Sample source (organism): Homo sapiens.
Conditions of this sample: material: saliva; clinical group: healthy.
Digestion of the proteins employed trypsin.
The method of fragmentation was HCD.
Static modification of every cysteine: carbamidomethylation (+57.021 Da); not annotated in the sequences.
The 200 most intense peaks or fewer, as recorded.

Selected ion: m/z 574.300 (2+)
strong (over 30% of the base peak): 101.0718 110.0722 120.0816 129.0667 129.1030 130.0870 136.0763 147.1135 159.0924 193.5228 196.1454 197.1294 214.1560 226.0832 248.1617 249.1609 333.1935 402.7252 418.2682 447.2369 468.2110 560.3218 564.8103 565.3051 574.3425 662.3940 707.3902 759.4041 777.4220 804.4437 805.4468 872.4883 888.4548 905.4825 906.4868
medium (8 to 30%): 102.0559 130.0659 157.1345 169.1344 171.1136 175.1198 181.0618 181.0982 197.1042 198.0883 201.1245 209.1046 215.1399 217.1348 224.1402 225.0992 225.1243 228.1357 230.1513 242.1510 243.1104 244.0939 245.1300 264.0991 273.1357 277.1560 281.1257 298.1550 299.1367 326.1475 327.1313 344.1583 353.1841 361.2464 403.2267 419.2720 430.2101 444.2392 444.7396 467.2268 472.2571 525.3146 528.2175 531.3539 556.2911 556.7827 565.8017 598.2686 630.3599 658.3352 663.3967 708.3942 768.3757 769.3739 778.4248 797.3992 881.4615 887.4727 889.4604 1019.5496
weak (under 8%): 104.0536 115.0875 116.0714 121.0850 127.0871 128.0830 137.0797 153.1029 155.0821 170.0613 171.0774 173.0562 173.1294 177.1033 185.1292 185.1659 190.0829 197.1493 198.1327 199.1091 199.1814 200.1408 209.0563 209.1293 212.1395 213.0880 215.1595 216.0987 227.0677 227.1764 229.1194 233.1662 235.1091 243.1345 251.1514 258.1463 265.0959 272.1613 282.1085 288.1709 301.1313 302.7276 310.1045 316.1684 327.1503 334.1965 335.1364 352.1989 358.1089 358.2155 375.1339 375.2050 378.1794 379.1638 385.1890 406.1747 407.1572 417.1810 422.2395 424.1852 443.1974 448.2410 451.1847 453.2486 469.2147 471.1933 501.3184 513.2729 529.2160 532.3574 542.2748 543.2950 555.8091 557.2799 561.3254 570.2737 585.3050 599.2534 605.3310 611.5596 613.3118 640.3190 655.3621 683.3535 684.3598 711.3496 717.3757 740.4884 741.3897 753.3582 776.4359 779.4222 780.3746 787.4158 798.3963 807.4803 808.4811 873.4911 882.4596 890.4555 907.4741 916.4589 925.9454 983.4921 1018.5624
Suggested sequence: QIQDMLGLTK as its M+1 isotope
Confidence in the match: probable, 90%
Could also be: QNTPFLNWK (unlikely, 5%)
Mods: none | Molecular formula: C49H87N13O16S | Matched intensity: 39% | Taxon: Homo sapiens | Stretches of unproven order: none
Ions assigned (top candidate): a1 at 101.07, imm. M at 104.05, y1-H2O at 129.10, y1-NH3 at 130.09, y1 at 147.11, a2 at 214.16, a2+i at 215.16, b2-H2O at 224.14, b2-NH3 at 225.12, y2-H2O at 230.15, b2 at 242.15, y2 at 248.16, internal GLT at 272.16, b3-H2O at 352.20, b3-NH3 at 353.18, y3 at 361.25, internal QDM at 375.13, internal DMLG at 417.18, y4 at 418.27, y4+i at 419.27, y8-H2O²⁺ at 444.24, y8-H2O²⁺+i at 444.74, y8²⁺ at 453.25, b4-H2O at 467.23, b4-NH3 at 468.21, b4-NH3+i at 469.21, y5 at 531.35, y5+i at 532.36, precursor-H2O²⁺ at 564.81, precursor-NH3²⁺ at 565.31, precursor-NH3²⁺+i at 565.80, b5-H2O at 598.27, b5-NH3 at 599.25, y6 at 662.39, y6+i at 663.40, b6-H2O at 711.35, y7-H2O at 759.40, b7-H2O at 768.38, b7-H2O+i at 769.37, y7 at 777.42, y7+i at 778.42, y7+2i at 779.42, b8-H2O at 881.46, b8-H2O+i at 882.46, y8-H2O at 887.47, y8-NH3 at 888.45, y8-NH3+i at 889.46, y8 at 905.48, y8+i at 906.49, b9-NH3 at 983.49, y9 at 1018.56